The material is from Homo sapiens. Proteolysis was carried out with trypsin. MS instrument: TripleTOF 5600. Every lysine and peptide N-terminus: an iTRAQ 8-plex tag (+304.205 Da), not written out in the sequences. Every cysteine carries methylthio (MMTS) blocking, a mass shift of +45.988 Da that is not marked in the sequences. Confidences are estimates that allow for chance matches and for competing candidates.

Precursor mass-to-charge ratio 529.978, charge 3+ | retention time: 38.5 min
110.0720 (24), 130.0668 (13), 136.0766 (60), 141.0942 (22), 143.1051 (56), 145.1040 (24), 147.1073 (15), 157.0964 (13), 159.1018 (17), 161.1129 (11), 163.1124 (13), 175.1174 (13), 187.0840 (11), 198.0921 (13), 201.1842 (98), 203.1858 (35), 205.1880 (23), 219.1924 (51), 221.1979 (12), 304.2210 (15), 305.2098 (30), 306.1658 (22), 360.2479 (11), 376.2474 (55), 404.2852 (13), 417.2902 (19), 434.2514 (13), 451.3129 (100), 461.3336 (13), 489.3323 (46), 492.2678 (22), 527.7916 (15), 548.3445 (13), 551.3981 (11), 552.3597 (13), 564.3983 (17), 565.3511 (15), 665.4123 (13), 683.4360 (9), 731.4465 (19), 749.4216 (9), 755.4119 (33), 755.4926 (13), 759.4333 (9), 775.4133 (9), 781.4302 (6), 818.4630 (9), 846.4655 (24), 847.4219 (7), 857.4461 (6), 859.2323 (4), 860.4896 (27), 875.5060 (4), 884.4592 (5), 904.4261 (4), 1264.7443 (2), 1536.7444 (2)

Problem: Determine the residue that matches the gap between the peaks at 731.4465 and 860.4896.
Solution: gap=129.0431; residue=glutamate (E); residue mass=129.0426

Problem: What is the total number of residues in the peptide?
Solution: Length: 8 residues.

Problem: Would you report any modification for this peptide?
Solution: The answer is no.

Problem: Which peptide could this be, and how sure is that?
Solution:
- ALLEEYNK [0.99]

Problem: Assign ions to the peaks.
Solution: Y immonium (136.0766); whole tag (305.2098); b_1 (376.2474); y_1 (451.3129); a_2 (461.3336); b_2 (489.3323); y_2 (565.3511); b_4 (731.4465); y_4 (857.4461); b_5 (860.4896)